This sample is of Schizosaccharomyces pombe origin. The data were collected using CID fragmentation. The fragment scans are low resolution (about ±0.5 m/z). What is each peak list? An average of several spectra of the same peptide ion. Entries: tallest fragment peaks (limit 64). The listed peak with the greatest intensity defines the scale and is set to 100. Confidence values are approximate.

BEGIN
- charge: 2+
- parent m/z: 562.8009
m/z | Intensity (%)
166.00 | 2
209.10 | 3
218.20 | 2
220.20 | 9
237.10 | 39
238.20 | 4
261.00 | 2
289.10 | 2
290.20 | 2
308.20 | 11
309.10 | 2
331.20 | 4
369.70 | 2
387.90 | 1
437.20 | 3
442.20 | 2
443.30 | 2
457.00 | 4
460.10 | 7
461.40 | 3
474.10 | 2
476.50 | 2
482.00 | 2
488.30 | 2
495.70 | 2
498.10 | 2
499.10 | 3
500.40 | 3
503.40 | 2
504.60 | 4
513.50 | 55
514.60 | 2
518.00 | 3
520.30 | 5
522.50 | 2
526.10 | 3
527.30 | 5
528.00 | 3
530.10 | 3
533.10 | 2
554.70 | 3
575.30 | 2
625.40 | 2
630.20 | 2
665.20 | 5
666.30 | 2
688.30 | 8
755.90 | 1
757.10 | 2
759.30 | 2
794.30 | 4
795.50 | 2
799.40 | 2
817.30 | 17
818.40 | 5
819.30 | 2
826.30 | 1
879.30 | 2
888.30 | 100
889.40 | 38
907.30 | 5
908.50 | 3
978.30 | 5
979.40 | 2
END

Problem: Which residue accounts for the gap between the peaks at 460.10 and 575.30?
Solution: The step is 115.20; aspartate (D) has residue mass 115.03 and matches it.

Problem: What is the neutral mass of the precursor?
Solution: Evaluating 2 × (m/z − 1.00728) gives 1123.587 Da.

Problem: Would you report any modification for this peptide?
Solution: No, none.

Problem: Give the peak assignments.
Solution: 331.20 = y3 +IAK, 460.10 = y4 +E, 575.30 = y5 +D, 688.30 = y6 +L, 817.30 = y7 +E, 888.30 = y8 +A, 513.50 = y9^2 +H, 237.10 = b2 +VH, 308.20 = b3 +A, 437.20 = b4 +E, 665.20 = b6 +LD, 794.30 = b7 +E, 907.30 = b8 +I, 978.30 = b9 +A, 442.20 = y4-18, 290.20 = b3-18, 209.10 = a2, 666.30 = b6 isotope, 818.40 = y7 isotope, 889.40 = y8 isotope, 979.40 = b9 isotope

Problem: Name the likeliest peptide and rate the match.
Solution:
#1 VHAELDEIAK (0.99)

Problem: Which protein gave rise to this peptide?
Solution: Uncharacterized methyltransferase-like C25B8.10 (SPAC25B8.10, Q9UTA8), residues 219 to 228.